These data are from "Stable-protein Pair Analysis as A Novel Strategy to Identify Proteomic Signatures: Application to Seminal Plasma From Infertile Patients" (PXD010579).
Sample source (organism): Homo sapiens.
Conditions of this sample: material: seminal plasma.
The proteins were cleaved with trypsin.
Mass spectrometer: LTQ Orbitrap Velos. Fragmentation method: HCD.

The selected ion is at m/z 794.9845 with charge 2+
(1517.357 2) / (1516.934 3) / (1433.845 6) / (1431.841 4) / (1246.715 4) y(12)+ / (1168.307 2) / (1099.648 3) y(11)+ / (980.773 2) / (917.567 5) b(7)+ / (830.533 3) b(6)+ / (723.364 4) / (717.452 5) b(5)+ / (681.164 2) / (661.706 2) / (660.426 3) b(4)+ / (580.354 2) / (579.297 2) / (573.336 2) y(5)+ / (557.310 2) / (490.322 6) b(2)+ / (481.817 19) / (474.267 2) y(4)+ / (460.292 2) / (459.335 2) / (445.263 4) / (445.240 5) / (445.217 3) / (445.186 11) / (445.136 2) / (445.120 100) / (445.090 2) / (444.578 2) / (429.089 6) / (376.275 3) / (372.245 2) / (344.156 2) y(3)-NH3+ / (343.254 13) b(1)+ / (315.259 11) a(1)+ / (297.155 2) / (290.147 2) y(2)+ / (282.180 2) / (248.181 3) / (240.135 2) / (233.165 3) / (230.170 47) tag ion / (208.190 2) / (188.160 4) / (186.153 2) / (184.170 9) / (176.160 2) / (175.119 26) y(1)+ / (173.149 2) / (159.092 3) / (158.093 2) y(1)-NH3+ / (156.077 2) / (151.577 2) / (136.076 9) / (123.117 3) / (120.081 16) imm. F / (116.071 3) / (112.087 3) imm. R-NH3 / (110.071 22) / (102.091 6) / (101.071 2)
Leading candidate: (+229.16)-IFLGGLSVVLADR, very high
Mods: a TMT 6/10/11-plex tag on the N-terminus
Molecular formula: C71[13C]4H126N17[15N]O19
Theoretical neutral mass: 1587.9551 Da
Precursor mass error: -0.4 ppm
Intensity explained: 36%
Backbone bonds with an ion: 10 of 12
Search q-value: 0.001
Organism: Homo sapiens
Measured neutral mass: 1587.954 Da